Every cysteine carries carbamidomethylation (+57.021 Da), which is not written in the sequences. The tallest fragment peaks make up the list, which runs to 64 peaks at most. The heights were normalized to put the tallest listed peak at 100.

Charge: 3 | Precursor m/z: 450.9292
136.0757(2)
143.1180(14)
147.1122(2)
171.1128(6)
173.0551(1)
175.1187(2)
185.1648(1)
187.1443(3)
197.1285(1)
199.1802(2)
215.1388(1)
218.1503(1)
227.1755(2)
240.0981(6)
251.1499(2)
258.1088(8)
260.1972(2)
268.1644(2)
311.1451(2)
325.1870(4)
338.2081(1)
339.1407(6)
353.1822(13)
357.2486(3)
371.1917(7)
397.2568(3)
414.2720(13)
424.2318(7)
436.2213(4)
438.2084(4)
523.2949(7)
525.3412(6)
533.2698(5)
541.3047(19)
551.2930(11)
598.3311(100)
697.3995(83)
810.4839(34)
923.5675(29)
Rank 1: GLEQLLVGGSHLK (confidence 99%)
Chemical formula: C60H103N17O18
Monoisotopic mass: 1349.7667 Da
Intensity explained: 68%
Cleavages seen: 7 of 12
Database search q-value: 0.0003
Protein: Collagen alpha-1(VI) chain (COL6A1, P12109)
Order taken from the database: G1-L2, E3-Q4, G8-S10
Assigned peaks: 143.1180: a2+ | 147.1122: y1+ | 171.1128: b2+ | 199.1802: int(LL-CO) | 227.1755: int(LL) | 240.0981: int(EQ-H2O) | 251.1499: int(HL) | 258.1088: int(EQ) | 260.1972: y2+ | 339.1407: int(GGSH) | 353.1822: int(LEQ-H2O) | 371.1917: int(LEQ) | 397.2568: y3+ | 598.3311: y6+ | 697.3995: y7+ | 923.5675: y9+

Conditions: Sample: Homo sapiens. Decellularized tissue sections; ECM enriched, solubilized in 8 M urea, reduced, alkylated, Lys-C and trypsin digested; label-free nanoUPLC-MS/MS (Orbitrap), Mascot search. Experimental condition: clinical group: ovarian cancer metastasis; extract: ECM enrichment, urea solubilization, trypsin digest. The peptides come from proteins digested with trypsin. Instrument for these spectra: Q Exactive.